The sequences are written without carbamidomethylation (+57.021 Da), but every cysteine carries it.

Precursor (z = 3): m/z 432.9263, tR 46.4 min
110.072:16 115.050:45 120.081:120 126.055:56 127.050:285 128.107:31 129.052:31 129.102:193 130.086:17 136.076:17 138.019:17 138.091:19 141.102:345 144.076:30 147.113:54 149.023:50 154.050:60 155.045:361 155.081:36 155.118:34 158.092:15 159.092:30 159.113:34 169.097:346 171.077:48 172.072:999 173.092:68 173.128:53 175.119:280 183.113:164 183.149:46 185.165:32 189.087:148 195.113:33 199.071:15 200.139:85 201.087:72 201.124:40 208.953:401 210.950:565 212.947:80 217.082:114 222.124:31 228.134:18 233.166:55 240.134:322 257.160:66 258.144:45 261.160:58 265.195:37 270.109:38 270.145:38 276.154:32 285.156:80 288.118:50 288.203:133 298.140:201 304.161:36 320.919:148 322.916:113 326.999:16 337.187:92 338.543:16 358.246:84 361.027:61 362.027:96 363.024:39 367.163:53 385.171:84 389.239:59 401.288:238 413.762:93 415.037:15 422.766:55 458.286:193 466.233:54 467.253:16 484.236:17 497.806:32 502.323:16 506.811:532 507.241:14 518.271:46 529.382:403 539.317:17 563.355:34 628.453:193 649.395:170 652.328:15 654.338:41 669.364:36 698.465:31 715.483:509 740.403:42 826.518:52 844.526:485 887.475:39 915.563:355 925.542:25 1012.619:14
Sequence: GNLPAESVKILR, 99%
PTMs: none
Formula: C57H101N17O17
Monoisotopic mass: 1295.7561 Da
Error: +0.7 ppm
Backbone bonds with an ion: 10 of 11
Order taken from the database: G1-N2
Fragment annotation:
y1	175.119
y2	288.203
y3	401.288
y4	529.382
y4 2+	265.195
y5	628.453
y6	715.483
y6 2+	358.246
y7	844.526
y7 2+	422.766
y8	915.563
y8 2+	458.286
y9	1012.619
y9 2+	506.811
y10 2+	563.355
b2	172.072
b3	285.156
y1-NH3	158.092
y7-H2O	826.518
y7-H2O 2+	413.762
y9-H2O 2+	497.806
b2-NH3	155.045
a2	144.076
a3	257.160
int(PA-CO)	141.102
int(PA)	169.097
int(AE-CO)	173.092
int(ES-CO)	189.087
int(ES-H2O)	199.071
int(NL-CO)	200.139
int(AE)	201.087
int(ES)	217.082
int(NL)	228.134
int(AES-H2O)	270.109
int(AES)	288.118
int(PAE)	298.140
int(PAES)	385.171

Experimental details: Material from Homo sapiens was analysed. Enzyme: trypsin. The method of fragmentation was HCD.